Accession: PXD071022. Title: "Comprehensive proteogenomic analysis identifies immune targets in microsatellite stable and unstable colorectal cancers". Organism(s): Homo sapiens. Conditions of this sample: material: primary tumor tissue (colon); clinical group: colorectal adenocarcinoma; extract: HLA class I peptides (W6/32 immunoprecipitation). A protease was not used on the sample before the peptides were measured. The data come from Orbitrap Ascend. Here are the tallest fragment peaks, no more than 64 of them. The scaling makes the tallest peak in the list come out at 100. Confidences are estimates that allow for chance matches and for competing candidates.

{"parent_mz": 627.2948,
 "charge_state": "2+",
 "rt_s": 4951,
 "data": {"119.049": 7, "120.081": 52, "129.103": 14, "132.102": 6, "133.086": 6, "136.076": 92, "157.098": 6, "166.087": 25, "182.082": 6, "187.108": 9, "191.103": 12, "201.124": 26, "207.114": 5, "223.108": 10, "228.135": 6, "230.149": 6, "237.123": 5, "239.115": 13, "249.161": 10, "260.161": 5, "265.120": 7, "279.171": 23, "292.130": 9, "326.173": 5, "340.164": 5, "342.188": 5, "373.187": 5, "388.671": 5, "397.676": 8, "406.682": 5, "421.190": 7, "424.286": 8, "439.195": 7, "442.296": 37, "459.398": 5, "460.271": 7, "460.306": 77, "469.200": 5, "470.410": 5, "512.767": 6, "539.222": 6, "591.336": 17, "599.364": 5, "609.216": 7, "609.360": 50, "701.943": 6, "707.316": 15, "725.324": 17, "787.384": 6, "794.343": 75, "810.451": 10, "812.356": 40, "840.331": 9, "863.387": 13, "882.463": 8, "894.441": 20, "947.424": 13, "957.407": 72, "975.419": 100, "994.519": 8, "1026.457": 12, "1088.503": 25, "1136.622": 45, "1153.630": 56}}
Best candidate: THNGESVSYLF
ID confidence: 0.99
Elemental formula: C56H80N14O19 | Theoretical neutral mass: 1252.5724 Da | Precursor mass error: +2.1 ppm | Share of listed intensity explained: 49% | Bond coverage: 6 of 10
Peaks accounted for: b9 = 975.42, imm Y = 136.08, b8-H2O = 794.34, b9-H2O = 957.41, imm F = 120.08, b8 = 812.36, b10 = 1088.50, y1 = 166.09, y2 = 279.17, b7 = 725.32, b7-H2O = 707.32, a9 = 947.42, b2 = 239.12, internal SV = 187.11, b8-H2O^2 = 397.68, b5 = 539.22, b8^2 = 406.68